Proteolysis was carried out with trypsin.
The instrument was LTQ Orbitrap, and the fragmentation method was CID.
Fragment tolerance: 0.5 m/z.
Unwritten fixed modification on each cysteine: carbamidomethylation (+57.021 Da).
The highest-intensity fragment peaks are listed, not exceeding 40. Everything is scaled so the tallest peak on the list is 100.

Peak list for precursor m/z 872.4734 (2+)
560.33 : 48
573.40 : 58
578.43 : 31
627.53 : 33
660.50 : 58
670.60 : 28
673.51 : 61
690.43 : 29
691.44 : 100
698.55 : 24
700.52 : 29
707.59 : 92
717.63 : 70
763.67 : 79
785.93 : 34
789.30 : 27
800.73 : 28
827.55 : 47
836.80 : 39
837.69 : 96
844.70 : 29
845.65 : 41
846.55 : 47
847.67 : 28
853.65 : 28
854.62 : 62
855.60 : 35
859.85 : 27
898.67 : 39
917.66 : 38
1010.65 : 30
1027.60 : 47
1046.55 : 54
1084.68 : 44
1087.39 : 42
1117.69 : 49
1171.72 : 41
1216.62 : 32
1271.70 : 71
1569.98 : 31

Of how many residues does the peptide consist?
Length: 17 residues.

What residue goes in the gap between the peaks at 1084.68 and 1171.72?
Observed difference: 87.04. Matching residue: serine (S). Residue mass: 87.03.

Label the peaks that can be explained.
{"y5": 573.40, "y6": 660.50, "y7": 717.63, "y8": 846.55, "y9": 917.66, "y10": 1046.55, "y11": 1117.69, "y12": 1216.62, "y15(2+)": 763.67, "b6": 627.53, "b7": 698.55, "b8": 827.55, "b9": 898.67, "b10": 1027.60, "b11": 1084.68, "b12": 1171.72, "b16": 1569.98, "y7-NH3": 700.52, "a7": 670.60, "y8 13C": 847.67}

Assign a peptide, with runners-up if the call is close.
AFPLVVAEAEGSGDLLR - 90%

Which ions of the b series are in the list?
b6, b7, b8, b9, b10, b11, b12 and b16.